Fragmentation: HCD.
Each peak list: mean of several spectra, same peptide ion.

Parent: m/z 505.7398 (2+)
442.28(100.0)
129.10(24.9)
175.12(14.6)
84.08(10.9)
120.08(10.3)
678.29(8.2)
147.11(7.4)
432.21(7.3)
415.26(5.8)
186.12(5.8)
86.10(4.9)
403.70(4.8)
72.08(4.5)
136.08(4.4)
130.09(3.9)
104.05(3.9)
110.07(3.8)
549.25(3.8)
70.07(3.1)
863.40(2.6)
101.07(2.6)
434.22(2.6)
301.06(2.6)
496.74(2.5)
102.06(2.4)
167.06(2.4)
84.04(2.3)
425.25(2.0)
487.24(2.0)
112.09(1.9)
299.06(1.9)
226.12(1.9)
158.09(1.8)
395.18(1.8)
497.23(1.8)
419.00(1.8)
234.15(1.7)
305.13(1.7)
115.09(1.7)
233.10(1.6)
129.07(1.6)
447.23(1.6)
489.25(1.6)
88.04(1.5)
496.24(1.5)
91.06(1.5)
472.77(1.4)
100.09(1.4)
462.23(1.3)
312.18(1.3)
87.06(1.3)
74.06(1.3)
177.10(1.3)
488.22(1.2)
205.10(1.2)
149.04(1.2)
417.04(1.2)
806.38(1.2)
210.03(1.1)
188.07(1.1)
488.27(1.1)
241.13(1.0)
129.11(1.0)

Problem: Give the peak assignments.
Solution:
- imm. V, 72.08
- imm. E-H2O, 84.04
- imm. K-NH3, 84.08
- imm. D, 88.04
- imm. E, 102.06
- imm. R-NH3, 112.09
- imm. F, 120.08
- imm. R, 129.11
- y1-NH3, 158.09
- y1, 175.12
- a2, 177.10
- b2, 205.10
- y6-NH3++, 395.18
- y6++, 403.70
- y7++, 432.21
- y3, 434.22
- b4, 462.23
- precursor-H2O++, 496.74
- precursor-NH3++, 497.23
- y4, 549.25
- y5, 678.29
- y6, 806.38
- y7, 863.40

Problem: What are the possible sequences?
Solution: FGKEDC[Carbamidomethyl]VR
Confidence in the match: almost certain

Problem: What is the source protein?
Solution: Protein PhoH (phoH, P0A9K1), residues 335 to 342.

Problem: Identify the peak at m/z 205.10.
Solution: It is b2 at m/z 205.10: the first 2 residues (FG), charge 1+.